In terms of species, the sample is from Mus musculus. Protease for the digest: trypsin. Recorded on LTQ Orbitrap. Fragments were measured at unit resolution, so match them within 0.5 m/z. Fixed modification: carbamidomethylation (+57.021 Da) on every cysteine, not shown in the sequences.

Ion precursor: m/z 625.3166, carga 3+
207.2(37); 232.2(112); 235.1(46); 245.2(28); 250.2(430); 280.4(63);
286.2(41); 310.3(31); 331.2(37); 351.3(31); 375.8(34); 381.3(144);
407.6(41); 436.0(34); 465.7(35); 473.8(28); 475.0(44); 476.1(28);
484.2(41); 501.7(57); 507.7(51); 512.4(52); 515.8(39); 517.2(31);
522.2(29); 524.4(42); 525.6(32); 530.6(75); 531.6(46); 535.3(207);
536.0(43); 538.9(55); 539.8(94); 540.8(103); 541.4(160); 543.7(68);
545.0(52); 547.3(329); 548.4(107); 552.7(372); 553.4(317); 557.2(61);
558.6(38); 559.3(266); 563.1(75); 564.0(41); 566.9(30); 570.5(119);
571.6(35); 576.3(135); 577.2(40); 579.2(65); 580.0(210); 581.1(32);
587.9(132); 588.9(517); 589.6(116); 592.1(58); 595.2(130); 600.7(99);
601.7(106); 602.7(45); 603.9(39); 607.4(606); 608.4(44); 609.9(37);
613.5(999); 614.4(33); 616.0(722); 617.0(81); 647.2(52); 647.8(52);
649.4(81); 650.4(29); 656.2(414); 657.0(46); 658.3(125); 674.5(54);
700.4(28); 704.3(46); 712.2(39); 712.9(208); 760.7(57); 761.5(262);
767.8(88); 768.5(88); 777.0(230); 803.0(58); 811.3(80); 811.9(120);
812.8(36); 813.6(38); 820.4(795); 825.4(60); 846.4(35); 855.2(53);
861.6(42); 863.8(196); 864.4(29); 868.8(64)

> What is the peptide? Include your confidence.
FSSQIHNNGQSDFR(+6)PK(+6)
Confidence: high

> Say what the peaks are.
- y2-H2O, 232.2
- b2, 235.1
- y2, 250.2
- y6++, 381.3
- a5, 535.3
- y4-H2O or y14-H2O+++, 541.4
- y14+++, 547.3
- y4, 559.3
- y10++, 587.9
- b11++, 600.7
- b12-H2O++, 649.4
- y11++, 656.2
- b12++, 658.3
- y5, 674.5
- b6, 700.4
- y12++, 712.9
- y6, 761.5
- y13++, 777.0
- y14++, 820.4
- y15++, 863.8